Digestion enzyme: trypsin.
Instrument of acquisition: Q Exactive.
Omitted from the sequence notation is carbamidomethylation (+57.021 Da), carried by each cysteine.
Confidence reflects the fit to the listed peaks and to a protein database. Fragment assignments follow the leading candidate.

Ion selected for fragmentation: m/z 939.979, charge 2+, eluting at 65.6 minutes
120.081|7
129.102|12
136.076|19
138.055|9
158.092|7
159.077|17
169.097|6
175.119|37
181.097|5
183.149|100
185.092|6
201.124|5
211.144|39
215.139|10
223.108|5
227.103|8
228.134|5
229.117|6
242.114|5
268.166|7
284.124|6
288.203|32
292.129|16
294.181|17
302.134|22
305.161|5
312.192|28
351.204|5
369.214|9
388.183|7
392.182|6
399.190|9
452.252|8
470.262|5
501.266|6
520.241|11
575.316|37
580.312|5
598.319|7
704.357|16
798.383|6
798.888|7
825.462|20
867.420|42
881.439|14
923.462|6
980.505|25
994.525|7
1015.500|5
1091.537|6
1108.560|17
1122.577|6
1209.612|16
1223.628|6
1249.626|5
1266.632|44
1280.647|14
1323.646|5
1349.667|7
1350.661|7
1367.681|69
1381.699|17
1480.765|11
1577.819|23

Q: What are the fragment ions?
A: 175.12 y1 +R, 288.20 y2 +L, 575.32 y5 +GTE, 704.36 y6 +E, 867.42 y7 +Y, 980.51 y8 +I, 1108.56 y9 +Q, 1209.61 y10 +T, 1266.63 y11 +G, 1367.68 y12 +T, 1480.77 y13 +I, 1577.82 y14 +P, 159.08 b2 +TG, 302.13 b3 +E(me), 399.19 b4 +P, 158.09 y1-NH3, 501.27 y4-NH3, 1091.54 y9-NH3, 1349.67 y12-H2O, 1350.66 y12-NH3, 284.12 b3-H2O, 881.44 b9-H2O, 994.53 b10-H2O, 183.15 internal PI-CO, 211.14 internal PI, 215.14 internal IT, 294.18 internal PIT-H2O, 312.19 internal PIT, 369.21 internal PITG, 388.18 internal TGTQ, 470.26 internal PITGT, 598.32 internal PITGTQ, 136.08 Imm-Y

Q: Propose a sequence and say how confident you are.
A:
#1 TGE(me)PITGTQIYEGTELR | fairly high

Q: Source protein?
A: Lipoprotein (TDE_0139, Q73RF0), residues 456 to 472.